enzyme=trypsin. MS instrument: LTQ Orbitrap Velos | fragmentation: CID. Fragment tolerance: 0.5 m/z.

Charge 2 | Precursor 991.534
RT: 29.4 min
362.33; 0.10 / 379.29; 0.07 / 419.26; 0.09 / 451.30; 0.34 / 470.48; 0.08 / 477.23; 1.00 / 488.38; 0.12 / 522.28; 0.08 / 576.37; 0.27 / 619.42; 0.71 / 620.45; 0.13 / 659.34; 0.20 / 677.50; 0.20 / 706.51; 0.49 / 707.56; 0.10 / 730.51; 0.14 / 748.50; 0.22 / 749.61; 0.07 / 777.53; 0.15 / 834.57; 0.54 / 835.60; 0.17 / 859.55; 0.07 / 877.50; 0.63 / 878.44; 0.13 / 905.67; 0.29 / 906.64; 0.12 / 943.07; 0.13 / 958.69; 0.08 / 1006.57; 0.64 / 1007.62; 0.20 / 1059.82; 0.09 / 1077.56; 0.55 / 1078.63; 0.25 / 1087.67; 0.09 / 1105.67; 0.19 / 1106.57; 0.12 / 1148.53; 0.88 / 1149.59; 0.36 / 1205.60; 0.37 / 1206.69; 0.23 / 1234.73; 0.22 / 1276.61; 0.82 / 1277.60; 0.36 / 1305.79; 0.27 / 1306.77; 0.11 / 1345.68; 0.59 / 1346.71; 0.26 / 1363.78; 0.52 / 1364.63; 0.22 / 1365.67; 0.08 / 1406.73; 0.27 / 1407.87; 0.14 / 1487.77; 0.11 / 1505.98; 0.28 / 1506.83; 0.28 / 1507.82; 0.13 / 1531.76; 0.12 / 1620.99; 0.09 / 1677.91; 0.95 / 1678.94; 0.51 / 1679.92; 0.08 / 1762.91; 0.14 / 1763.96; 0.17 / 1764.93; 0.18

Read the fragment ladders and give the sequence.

The precursor appears at m/z 991.534 with charge 2+; its neutral mass is 1981.053 Da.

y fragments, read from the C-terminus, starting with one water and one proton (19.018):
y1 451.30: +432.28 = K(+304.21)
y2 522.28: +70.98 = A
y3 619.42: +97.14 = P
y4 706.51: +87.09 = S
y5 777.53: +71.02 = A
y6 834.57: +57.04 = G
y7 905.67: +71.10 = A
y9 1105.67: +200.00 = a gap, perhaps A + E, or L/I + S, or T + V
y10 1234.73: +129.06 = E
y11 1305.79: +71.06 = A
y12 1406.73: +100.94 = T
y13 1505.98: +99.25 = V
y14 1620.99: +115.01 = D
From the final y ion to the whole peptide (MH+): 361.07 = G with the terminal +304.21

We read the b series from the N-terminus, starting from a proton (1.007):
b1 362.33: +361.32 = G with the terminal +304.21
b2 477.23: +114.90 = D
b3 576.37: +99.14 = V
b4 677.50: +101.13 = T
b5 748.50: +71.00 = A
b6 877.50: +129.00 = E
b7 1006.57: +129.07 = E
b8 1077.56: +70.99 = A
b9 1148.53: +70.97 = A
b10 1205.60: +57.07 = G
b11 1276.61: +71.01 = A
b12 1363.78: +87.17 = S
b14 1531.76: +167.98 = a gap, perhaps A + P
Last b -> MH+ - H2O (whole peptide): 432.29 = K(+304.21)

[iTRAQ8plex]-GDVTAEEAAGASPAK[iTRAQ8plex], calculated mass 1981.058 Da, is the peptide that was matched.

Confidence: 0.99
Peak annotations:
362.33 → b1
451.30 → y1
477.23 → b2
522.28 → y2
576.37 → b3
619.42 → y3
620.45 → y3 isotope
659.34 → b4-18
677.50 → b4
706.51 → y4
707.56 → y4 isotope
730.51 → b5-18
748.50 → b5
749.61 → b5 isotope
777.53 → y5
834.57 → y6
835.60 → y6 isotope
859.55 → b6-18
877.50 → b6
878.44 → b6 isotope
905.67 → y7
906.64 → y7 isotope
958.69 → y8-18
1006.57 → b7
1007.62 → b7 isotope
1077.56 → b8
1078.63 → b8 isotope
1087.67 → y9-18
1105.67 → y9
1106.57 → y9 isotope
1148.53 → b9
1149.59 → b9 isotope
1205.60 → b10
1206.69 → b10 isotope
1234.73 → y10
1276.61 → b11
1277.60 → b11 isotope
1305.79 → y11
1306.77 → y11 isotope
1345.68 → b12-18
1346.71 → b12-18 isotope
1363.78 → b12
1364.63 → b12 isotope
1406.73 → y12
1407.87 → y12 isotope
1487.77 → y13-18
1505.98 → y13
1506.83 → y13 isotope
1531.76 → b14
1620.99 → y14